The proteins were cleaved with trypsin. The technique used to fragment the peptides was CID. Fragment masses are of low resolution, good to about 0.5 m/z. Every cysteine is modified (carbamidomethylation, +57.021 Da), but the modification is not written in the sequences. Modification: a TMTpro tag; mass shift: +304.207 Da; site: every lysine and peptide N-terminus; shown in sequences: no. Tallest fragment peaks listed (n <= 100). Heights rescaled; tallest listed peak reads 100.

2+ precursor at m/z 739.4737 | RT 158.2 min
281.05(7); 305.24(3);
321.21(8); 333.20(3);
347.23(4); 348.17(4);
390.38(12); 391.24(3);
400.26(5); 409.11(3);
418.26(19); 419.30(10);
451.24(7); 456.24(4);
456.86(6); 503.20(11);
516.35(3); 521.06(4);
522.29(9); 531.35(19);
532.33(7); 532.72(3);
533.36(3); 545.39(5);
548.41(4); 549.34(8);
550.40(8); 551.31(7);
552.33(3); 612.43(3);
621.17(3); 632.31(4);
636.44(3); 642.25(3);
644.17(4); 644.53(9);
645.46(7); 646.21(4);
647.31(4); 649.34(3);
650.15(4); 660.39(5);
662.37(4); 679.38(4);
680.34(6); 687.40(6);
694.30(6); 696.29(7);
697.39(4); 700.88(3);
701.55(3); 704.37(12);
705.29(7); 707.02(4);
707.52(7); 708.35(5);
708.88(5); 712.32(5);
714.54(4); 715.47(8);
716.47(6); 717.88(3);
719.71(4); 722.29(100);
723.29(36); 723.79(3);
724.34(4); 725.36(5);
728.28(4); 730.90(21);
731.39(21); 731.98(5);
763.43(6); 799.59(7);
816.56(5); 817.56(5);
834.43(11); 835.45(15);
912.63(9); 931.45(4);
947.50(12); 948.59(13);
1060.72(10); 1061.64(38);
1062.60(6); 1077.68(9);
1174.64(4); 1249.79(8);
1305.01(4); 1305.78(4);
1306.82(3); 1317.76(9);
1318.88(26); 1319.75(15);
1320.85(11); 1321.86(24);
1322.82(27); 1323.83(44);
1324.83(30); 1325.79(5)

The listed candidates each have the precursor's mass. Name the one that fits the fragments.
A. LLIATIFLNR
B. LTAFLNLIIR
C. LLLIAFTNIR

A fits best. The b and y ion matches total 11 for A, 3 for B and 8 for C.

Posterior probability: 0.99
Annotation:
- a1, 390.38
- b1, 418.26
- b2, 531.35
- y4, 549.34
- b3, 644.53
- y5, 662.37
- a4, 687.40
- b4, 715.47
- precursor-NH3^2, 731.39
- y6, 763.43
- b5, 816.56
- y7, 834.43
- y8, 947.50
- y9, 1060.72